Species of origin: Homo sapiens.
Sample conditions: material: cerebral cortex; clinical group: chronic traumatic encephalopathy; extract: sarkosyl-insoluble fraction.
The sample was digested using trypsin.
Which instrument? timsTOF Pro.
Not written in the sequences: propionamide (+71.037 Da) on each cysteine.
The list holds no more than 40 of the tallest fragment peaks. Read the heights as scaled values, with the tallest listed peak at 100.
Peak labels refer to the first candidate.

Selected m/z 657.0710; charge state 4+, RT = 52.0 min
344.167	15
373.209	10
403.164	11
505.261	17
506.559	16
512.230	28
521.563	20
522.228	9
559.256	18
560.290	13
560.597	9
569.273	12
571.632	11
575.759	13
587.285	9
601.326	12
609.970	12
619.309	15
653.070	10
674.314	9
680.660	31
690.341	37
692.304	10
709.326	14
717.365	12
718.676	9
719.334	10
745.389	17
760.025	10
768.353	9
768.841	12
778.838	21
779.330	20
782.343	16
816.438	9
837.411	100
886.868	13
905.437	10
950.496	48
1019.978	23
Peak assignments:
344.167 → b3
505.261 → y4
512.230 → HTVC internal
521.563 → b13^3
559.256 → b14^3
569.273 → b5-H2O
587.285 → b5
619.309 → y5
690.341 → y6
718.676 → y18^3
782.343 → b7-NH3
837.411 → y7
905.437 → y15-NH3^2
950.496 → y8
1019.978 → y17^2
Top hit: [Formyl]-AIMKDPDDHTVCHLLFANQTEK
Reliability: doubtful
Alternative assignments: none
Measured neutral mass: 2624.255 Da